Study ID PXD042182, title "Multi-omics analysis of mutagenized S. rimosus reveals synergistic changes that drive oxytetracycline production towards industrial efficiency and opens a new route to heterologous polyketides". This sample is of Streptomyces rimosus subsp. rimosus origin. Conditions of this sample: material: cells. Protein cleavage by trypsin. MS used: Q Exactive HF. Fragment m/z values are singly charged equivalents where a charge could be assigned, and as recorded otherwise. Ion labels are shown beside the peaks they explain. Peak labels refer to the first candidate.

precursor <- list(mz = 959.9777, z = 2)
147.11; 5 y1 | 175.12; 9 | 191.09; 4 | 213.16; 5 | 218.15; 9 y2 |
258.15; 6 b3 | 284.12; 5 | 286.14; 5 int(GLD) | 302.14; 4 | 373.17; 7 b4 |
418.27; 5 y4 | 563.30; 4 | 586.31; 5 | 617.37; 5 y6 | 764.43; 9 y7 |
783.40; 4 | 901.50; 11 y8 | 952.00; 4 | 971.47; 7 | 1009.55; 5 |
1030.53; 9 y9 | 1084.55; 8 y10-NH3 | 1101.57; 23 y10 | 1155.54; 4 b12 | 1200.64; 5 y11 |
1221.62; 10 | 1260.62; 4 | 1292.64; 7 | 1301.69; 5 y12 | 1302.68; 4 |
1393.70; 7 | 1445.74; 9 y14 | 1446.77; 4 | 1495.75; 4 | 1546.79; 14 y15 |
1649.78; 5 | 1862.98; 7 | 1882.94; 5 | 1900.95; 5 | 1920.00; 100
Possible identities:
  SGLDTGSTVAEHFAQSIAK	very high
Modifications: none
Elemental formula: C82H131N23O30
Calculated mass: 1917.9432 Da
Cleavages seen: 13 of 18
Organism: Streptomyces rimosus